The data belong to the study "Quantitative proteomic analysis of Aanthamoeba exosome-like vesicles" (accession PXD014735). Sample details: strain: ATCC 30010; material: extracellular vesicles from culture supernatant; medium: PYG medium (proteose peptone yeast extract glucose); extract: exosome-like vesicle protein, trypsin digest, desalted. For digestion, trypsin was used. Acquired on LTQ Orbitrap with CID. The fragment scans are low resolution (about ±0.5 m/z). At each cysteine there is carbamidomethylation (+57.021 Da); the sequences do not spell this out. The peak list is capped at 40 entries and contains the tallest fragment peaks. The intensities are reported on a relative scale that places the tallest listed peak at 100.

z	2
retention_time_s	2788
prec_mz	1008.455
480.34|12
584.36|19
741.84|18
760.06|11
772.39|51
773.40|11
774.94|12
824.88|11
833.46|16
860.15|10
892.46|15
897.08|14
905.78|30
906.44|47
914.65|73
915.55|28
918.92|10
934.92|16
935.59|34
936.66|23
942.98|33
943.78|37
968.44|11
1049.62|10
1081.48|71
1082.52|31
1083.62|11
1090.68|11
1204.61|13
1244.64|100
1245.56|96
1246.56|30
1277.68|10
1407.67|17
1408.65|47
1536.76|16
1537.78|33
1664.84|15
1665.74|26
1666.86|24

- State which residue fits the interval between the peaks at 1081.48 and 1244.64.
  The gap comes to 163.16. The residue that fits is tyrosine (Y), residue mass 163.06.

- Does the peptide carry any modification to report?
  Nope.

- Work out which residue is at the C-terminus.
  It is leucine or isoleucine (L/I).

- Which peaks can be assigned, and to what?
  b11 1244.64, b11+i 1245.56, b15^2 914.65, b10 1081.48, y6 772.39, y7 935.59, b16^2 942.98, b10+i 1082.52, y7+i 936.66, b12 1407.67, b13 1536.76, b14 1664.84, y4 480.34, y6+i 773.40, b9 968.44, y10 1277.68

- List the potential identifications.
    HISAQDSNDLYYEQYGL - 99%

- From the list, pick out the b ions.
  b9, b10, b11, b12, b13, b14, b15 and b16.